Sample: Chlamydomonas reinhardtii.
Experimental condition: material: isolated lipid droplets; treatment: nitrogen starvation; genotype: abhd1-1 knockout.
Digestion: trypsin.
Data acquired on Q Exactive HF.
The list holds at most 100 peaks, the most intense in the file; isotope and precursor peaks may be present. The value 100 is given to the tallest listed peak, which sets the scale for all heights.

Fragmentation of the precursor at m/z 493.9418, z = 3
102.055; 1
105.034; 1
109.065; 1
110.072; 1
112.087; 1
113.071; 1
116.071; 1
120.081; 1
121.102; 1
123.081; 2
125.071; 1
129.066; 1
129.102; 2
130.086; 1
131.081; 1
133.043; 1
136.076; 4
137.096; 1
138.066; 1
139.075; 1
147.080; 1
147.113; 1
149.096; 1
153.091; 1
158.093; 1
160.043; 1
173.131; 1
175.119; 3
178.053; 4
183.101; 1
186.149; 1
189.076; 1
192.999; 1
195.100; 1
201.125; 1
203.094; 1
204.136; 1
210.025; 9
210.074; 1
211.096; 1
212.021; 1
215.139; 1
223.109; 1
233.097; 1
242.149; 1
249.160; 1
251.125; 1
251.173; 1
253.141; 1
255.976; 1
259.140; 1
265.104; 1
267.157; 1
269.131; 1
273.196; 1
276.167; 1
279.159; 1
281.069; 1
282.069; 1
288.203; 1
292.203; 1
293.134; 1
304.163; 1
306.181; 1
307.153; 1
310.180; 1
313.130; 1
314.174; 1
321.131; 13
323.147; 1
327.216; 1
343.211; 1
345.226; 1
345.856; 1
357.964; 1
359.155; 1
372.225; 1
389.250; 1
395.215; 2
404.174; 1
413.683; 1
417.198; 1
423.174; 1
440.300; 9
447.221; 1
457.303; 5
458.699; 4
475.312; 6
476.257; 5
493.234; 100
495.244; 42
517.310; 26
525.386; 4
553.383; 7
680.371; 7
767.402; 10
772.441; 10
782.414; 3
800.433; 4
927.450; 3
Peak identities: 175.119 (y1 +R) | 276.167 (y2 +T) | 389.250 (y3 +I) | 517.310 (y5 +GA) | 680.371 (y6 +Y) | 767.402 (y7 +S) | 927.450 (y8 +C[Carbamidomethyl]) | 327.216 (b3 +GRL) | 440.300 (b4 +L) | 553.383 (b5 +I) | 800.433 (b7 +C[Carbamidomethyl]S) | 158.093 (y1-NH3) | 259.140 (y2-NH3) | 372.225 (y3-NH3) | 525.386 (a5) | 129.066 (int GA) | 215.139 (int IT) | 242.149 (int GAI) | 112.087 (imm. R-NH3) | 133.043 (imm. C(cam)) | 136.076 (imm. Y)
Best hit: GRLLIC[Carbamidomethyl]SYGAITR [0.99]
Elemental formula: C64H110N20O18S
Monoisotopic mass: 1478.8028 Da
Intensity explained: 25%
Cleavages seen: 9 of 12
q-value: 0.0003
Precursor neutral mass: 1478.804 Da
Stretches of unproven order: G1-L3, G9-A10